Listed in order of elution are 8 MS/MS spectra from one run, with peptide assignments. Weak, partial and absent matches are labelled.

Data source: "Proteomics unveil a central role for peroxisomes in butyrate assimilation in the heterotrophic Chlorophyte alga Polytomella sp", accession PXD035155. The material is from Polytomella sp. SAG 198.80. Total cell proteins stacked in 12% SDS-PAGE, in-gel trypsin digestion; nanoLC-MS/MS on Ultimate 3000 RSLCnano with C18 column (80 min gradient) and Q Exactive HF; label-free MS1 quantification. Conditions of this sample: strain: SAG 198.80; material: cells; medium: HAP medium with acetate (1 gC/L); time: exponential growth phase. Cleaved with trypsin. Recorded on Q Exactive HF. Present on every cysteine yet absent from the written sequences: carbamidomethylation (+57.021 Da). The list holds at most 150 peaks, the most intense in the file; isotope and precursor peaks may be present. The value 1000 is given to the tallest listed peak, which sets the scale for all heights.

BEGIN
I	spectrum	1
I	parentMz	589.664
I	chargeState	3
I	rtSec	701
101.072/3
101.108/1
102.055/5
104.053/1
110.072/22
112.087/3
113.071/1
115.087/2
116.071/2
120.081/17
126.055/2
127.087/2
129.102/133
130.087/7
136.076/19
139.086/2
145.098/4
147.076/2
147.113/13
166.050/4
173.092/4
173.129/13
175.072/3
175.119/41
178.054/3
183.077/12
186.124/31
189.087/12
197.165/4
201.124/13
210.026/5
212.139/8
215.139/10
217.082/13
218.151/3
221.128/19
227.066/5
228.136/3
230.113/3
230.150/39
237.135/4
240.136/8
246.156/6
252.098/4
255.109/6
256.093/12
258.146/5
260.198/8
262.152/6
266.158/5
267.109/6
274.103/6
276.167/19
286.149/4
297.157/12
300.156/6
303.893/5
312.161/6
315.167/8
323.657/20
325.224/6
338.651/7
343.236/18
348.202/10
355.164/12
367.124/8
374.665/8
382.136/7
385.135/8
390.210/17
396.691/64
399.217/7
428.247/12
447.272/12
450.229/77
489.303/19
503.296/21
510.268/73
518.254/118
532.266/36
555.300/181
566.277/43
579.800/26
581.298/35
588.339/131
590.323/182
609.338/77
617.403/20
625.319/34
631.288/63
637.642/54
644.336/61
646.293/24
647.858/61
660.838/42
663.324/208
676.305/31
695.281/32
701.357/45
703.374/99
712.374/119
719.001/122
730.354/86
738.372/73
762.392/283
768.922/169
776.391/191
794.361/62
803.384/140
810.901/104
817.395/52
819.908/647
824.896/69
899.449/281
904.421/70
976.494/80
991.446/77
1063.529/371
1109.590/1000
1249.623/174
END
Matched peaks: 101.072 = imm. Q | 101.108 = imm. K | 102.055 = imm. E | 110.072 = imm. H | 112.087 = imm. R-17 | 173.129 = int LS-28 | 175.119 = y1 | 186.124 = int GK | 201.124 = int LS | 212.139 = b2-18 | 230.150 = b2 | 237.135 = int HV | 286.149 = y2-17 | 297.157 = int EGK-18 | 300.156 = int IEG | 315.167 = int EGK | 323.657 = y5-17^2 | 325.224 = b3-18 | 343.236 = b3 | 348.202 = int PLH | 390.210 = y3 | 447.272 = int PLHV | 450.229 = y7^2 | 503.296 = y4 | 555.300 = y9^2 | 646.293 = y5-17 | 647.858 = y11^2 | 663.324 = y5 | 703.374 = y12-18^2 | 712.374 = y12^2 | 762.392 = y6 | 768.922 = y13^2 | 899.449 = y7 | 1109.590 = y9
Likeliest peptide: TKIEGKPLHVCLSQR via the M+1 peak (confidence 0.99)

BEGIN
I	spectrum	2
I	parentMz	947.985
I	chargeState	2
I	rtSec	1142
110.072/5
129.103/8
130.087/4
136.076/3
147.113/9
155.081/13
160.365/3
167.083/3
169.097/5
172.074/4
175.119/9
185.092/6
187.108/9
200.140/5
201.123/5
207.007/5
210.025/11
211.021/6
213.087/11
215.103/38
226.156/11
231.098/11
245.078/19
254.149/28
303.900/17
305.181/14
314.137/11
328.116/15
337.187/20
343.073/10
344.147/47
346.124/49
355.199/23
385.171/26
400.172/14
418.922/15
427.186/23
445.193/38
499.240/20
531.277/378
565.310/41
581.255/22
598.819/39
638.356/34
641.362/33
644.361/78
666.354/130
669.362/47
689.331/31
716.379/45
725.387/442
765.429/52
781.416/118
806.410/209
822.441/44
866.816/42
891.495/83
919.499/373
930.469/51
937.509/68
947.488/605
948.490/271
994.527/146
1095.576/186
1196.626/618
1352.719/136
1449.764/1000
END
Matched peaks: 110.072 = imm. H | 129.103 = y1-18 | 130.087 = y1-17 | 147.113 = y1 | 155.081 = int PG | 187.108 = a2 | 200.140 = y2-18 | 201.123 = y2-17 | 213.087 = int ET-18 | 215.103 = b2 | 231.098 = int ET | 245.078 = int DE | 254.149 = int PGV | 305.181 = y3 | 314.137 = int PES | 328.116 = int DET-18 | 344.147 = b3 | 346.124 = int DET | 355.199 = int TPGV | 385.171 = int ETPG | 427.186 = b4-18 | 445.193 = b4 | 531.277 = y5 | 581.255 = b6-18 | 598.819 = y12^2 | 644.361 = y6 | 716.379 = y15-18^2 | 725.387 = y15^2 | 781.416 = y7 | 919.499 = y9-18 | 937.509 = y9 | 994.527 = y10 | 1095.576 = y11 | 1196.626 = y12 | 1352.719 = y14 | 1449.764 = y15
Likeliest peptide: VDETPGVTTGGVHLPESAK via the M+1 peak (confidence 0.99)

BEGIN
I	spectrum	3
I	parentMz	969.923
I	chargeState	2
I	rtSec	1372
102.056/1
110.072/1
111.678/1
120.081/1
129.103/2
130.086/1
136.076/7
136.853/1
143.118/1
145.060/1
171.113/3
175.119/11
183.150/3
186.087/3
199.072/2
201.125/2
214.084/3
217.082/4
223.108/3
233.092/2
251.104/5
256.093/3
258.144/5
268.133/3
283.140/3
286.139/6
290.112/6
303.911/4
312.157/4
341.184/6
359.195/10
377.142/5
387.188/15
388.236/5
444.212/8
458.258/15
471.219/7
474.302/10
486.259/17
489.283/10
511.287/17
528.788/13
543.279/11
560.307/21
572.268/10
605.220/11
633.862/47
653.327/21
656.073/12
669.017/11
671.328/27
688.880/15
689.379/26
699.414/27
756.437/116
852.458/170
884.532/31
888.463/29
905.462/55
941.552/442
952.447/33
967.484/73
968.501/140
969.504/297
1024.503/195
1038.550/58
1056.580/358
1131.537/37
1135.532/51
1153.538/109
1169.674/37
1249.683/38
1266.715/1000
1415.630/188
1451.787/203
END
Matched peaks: 102.056 = imm. E | 120.081 = imm. F | 136.076 = imm. Y | 175.119 = y1 | 223.108 = a2 | 233.092 = b2-18 | 251.104 = b2 | 290.112 = b3-18 | 377.142 = b4-18 | 474.302 = y4 | 852.458 = y7 | 967.484 = y8 | 1024.503 = y9 | 1135.532 = y10-18 | 1153.538 = y10 | 1415.630 = y12
Likeliest peptide: YSGSEFDEGN[Deamidated]SQYTVVR (confidence 0.90)

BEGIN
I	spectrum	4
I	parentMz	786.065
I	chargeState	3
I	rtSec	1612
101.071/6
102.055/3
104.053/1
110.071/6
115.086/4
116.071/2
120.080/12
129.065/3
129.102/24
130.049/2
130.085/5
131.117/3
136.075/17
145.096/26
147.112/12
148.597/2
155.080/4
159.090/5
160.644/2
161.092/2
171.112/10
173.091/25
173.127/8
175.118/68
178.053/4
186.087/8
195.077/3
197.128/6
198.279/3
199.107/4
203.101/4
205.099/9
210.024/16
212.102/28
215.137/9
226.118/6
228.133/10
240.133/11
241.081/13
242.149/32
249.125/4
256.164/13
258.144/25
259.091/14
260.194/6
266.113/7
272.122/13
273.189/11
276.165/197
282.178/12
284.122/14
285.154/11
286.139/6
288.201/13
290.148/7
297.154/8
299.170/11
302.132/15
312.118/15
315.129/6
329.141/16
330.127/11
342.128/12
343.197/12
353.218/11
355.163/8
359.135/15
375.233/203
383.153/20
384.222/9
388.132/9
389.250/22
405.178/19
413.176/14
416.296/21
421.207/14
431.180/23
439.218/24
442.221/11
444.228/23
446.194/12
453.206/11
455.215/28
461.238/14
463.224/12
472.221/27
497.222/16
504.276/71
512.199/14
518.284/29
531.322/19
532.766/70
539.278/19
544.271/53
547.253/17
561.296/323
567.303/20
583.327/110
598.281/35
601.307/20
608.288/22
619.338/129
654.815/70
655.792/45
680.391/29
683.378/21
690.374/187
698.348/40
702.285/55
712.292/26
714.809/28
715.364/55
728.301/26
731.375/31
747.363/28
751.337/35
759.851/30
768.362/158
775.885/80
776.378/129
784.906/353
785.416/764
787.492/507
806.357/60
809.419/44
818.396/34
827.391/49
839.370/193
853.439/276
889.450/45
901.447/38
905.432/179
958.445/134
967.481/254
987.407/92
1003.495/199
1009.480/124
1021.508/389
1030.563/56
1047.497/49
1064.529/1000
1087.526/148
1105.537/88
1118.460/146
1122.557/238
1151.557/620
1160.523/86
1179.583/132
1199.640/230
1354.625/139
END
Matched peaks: 102.055 = imm. E | 104.053 = imm. M | 136.075 = imm. Y | 145.096 = int AT-28 | 155.080 = int AT-18 | 171.112 = int GI | 173.091 = int AT | 175.118 = y1 | 197.128 = int IT-18 | 212.102 = int PN | 215.137 = int IT | 240.133 = b3-18 | 258.144 = b3 | 276.165 = y2 | 284.122 = int ATE-18 | 302.132 = int ATE | 343.197 = int DKV | 389.250 = y3 | 405.178 = b4 | 518.284 = y4 | 532.766 = y9^2 | 544.271 = b11-18^2 | 619.338 = y5 | 690.374 = y6 | 806.357 = b8 | 853.439 = y7 | 905.432 = b9 | 967.481 = y8 | 1047.497 = y9-17 | 1064.529 = y9 | 1087.526 = b11-18 | 1105.537 = b11 | 1151.557 = y10
Likeliest peptide: SGIM[Oxidation]SADKVVTVSPNYATEITR via the M+1 peak (confidence 0.99)

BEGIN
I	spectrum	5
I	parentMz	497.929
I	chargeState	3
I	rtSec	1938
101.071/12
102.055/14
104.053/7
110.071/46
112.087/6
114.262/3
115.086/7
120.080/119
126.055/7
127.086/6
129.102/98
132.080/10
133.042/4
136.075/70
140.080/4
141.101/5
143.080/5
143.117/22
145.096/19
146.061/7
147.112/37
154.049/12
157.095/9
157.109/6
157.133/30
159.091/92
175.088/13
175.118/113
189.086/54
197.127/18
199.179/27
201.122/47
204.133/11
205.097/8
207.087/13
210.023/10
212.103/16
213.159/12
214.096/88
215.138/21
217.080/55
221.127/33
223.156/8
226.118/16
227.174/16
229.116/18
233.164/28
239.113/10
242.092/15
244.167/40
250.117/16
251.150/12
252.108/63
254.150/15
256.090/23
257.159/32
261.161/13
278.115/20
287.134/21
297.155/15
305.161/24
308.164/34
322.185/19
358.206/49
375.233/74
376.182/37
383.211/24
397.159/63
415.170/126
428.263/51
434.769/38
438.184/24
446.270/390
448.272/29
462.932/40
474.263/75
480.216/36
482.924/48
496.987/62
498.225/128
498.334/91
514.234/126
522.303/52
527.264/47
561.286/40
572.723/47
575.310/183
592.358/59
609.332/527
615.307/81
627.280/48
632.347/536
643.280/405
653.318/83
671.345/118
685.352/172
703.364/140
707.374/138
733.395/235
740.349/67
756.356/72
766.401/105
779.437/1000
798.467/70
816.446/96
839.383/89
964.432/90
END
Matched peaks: 102.055 = imm. E | 110.071 = imm. H | 112.087 = imm. R-17 | 136.075 = imm. Y | 157.109 = y1-18 | 159.091 = imm. W | 175.118 = y1 | 252.108 = b2 | 257.159 = y2-17 | 308.164 = y5-17^2 | 358.206 = y3-17 | 375.233 = y3 | 397.159 = b3-18 | 415.170 = b3 | 428.263 = y4-18 | 446.270 = y4 | 514.234 = b4 | 632.347 = y5 | 643.280 = b5 | 733.395 = y6 | 756.356 = b6
Likeliest peptide: HNYVELTWATVR via the M+3 peak (confidence 0.99)

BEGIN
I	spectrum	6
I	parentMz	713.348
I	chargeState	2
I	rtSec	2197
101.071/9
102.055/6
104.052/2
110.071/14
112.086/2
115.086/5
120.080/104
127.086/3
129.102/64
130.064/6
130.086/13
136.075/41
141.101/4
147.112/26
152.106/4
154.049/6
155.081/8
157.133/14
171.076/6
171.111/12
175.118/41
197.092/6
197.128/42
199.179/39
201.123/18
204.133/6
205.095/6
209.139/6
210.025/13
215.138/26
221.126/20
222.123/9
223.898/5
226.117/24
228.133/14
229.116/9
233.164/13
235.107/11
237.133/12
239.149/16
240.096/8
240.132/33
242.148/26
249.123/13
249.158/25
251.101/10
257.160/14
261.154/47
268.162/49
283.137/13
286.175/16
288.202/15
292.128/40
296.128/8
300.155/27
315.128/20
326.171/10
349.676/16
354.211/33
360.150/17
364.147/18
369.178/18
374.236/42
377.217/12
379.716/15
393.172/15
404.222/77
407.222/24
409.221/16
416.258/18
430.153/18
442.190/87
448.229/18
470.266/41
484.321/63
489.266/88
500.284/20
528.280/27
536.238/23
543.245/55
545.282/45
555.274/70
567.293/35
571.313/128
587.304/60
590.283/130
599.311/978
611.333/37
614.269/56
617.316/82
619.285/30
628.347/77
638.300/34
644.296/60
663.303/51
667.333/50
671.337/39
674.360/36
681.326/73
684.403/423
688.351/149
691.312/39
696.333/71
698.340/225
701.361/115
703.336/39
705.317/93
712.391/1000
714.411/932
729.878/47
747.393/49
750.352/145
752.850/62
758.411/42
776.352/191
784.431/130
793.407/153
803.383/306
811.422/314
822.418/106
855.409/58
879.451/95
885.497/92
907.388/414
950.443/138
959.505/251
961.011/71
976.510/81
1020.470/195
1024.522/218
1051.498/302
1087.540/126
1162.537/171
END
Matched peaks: 104.052 = imm. M | 112.086 = imm. R-17 | 120.080 = imm. F | 175.118 = y1 | 292.128 = b3 | 404.222 = y4 | 500.284 = b5-18 | 567.293 = y11^2 | 590.283 = y6 | 705.317 = y7 | 776.352 = y8 | 907.388 = y9 | 1020.470 = y10
Likeliest peptide: GSFLLMADADGATR via the M+1 peak (confidence 0.99)

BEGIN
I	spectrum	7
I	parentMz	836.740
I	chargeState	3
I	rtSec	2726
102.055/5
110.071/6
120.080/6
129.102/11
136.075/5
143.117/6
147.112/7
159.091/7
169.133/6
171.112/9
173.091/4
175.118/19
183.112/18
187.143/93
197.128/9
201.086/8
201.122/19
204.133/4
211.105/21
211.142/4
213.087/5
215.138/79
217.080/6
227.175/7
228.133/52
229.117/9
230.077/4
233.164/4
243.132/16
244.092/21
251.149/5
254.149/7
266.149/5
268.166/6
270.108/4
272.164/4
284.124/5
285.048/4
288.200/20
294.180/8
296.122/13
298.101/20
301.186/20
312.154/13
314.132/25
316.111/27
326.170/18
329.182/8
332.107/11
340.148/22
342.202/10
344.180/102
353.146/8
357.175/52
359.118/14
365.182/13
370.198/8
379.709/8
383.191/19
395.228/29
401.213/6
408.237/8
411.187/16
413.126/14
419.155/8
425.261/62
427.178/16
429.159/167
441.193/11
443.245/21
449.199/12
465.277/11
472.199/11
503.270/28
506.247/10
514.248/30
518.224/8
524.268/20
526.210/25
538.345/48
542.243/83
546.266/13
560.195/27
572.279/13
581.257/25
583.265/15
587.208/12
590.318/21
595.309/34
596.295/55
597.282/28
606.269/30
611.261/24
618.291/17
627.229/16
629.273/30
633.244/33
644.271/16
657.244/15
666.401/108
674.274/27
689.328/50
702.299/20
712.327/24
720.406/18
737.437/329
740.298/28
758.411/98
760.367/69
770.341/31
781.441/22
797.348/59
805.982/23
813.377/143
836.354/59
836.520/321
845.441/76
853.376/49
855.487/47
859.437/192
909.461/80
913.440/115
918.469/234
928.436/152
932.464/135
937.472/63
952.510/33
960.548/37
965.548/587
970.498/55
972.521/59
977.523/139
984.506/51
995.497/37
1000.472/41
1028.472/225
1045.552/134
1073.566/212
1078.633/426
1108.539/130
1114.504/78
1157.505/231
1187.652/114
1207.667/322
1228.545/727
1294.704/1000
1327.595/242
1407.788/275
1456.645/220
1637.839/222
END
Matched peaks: no ion series assigned
Likeliest peptide: no confident match

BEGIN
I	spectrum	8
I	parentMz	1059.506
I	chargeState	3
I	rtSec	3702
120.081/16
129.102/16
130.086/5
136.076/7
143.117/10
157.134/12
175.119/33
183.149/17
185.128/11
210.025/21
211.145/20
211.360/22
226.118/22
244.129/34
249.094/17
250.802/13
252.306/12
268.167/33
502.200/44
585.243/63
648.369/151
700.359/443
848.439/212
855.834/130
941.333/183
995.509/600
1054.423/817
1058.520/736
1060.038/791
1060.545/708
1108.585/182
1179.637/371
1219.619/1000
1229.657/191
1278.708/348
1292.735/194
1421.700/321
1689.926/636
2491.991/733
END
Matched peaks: 120.081 = imm. F | 157.134 = a2 | 175.119 = y1 | 183.149 = int IP-28 | 185.128 = b2 | 211.145 = int IP | 226.118 = int TAA-18 | 244.129 = int TAA | 648.369 = y6 | 848.439 = y8 | 855.834 = b16-17^2 | 941.333 = b8 | 995.509 = y9 | 1054.423 = b9 | 1108.585 = y10 | 1179.637 = y11 | 1278.708 = y12
Likeliest peptide: AIDHDCNDIPDAAM[Oxidation]TAAVVALFAEGTTTIR via the M+1 peak (confidence 0.90)